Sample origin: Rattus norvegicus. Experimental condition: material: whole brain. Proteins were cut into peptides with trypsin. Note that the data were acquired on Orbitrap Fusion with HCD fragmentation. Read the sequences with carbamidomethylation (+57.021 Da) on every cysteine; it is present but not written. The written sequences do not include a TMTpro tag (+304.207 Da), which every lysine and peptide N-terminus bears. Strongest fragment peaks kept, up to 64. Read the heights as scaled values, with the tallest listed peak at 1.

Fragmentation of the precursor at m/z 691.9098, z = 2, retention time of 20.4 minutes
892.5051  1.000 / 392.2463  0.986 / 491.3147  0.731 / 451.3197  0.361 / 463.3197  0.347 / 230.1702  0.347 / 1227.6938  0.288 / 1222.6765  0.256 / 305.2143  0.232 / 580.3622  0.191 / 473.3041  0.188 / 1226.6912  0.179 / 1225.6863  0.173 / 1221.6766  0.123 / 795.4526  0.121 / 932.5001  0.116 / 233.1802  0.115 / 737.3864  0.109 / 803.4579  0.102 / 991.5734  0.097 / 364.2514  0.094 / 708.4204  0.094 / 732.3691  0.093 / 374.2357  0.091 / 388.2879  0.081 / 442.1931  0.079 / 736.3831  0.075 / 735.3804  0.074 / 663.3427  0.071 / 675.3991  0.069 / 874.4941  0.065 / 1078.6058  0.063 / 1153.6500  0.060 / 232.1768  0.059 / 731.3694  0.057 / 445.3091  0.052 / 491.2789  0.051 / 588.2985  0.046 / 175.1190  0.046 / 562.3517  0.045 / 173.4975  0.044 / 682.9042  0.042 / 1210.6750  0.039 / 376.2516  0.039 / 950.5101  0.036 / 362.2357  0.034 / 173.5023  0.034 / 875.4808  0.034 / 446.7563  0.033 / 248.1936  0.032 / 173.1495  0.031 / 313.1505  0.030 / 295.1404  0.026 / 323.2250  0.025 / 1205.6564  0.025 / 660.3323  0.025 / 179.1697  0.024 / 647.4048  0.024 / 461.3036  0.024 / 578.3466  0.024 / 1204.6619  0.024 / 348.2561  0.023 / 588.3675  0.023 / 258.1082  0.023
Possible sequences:
#1 SVPSQEK - near certain
Mods: only the fixed ones
Theoretical neutral mass: 1381.8062 Da
Share of listed intensity explained: 63%
Protein's organism: Rattus norvegicus
Ions assigned:
m/z 892.5051: y5
m/z 392.2463: b1
m/z 491.3147: b2
m/z 451.3197: y1
m/z 463.3197: a2
m/z 305.2143: intact tag
m/z 580.3622: y2
m/z 473.3041: b2-H2O
m/z 795.4526: y4
m/z 932.5001: b6
m/z 803.4579: b5
m/z 991.5734: y6
m/z 364.2514: a1
m/z 708.4204: y3
m/z 442.1931: int(PSQE)
m/z 675.3991: b4
m/z 874.4941: y5-H2O
m/z 562.3517: y2-H2O
m/z 682.9042: precursor-H2O^2
m/z 875.4808: y5-NH3
m/z 446.7563: y5^2
m/z 313.1505: int(PSQ)
m/z 295.1404: int(PSQ-H2O)
m/z 647.4048: a4
m/z 588.3675: b3
m/z 258.1082: int(QE)